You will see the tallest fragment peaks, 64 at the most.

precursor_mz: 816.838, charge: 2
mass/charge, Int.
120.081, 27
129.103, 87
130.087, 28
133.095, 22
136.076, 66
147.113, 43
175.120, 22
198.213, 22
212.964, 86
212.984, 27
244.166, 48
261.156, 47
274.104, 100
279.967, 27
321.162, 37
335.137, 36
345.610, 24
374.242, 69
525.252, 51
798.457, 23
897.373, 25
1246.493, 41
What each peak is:
y1	147.113
y2	321.162
y4	525.252
y7	897.373
y10	1246.493
b3	274.104
y1-H2O	129.103
y1-NH3	130.087
imm(F)	120.081
Best match: TGDIAMM[+15.9949]DEQGFC[+71.0371]K 50% / TGDIAM[+15.9949]MDEQGFC[+71.0371]K 40%
Localization is not certain.
Protein match: Medium-chain acyl-CoA ligase ACSF2, mitochondrial (ACSF2, Q17QJ1); Residues: 491-504; Taxon: Bos taurus; Observed mass: 1631.661 Da

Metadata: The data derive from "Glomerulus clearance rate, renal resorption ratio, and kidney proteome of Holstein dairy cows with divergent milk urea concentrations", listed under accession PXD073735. Biological source: Bos taurus. Sample details: strain: German Holstein; material: kidney cortex and medulla; medium: total mixed ration, 15% crude protein. Proteins were subjected to digestion with trypsin. The measurements were made on Q Exactive HF.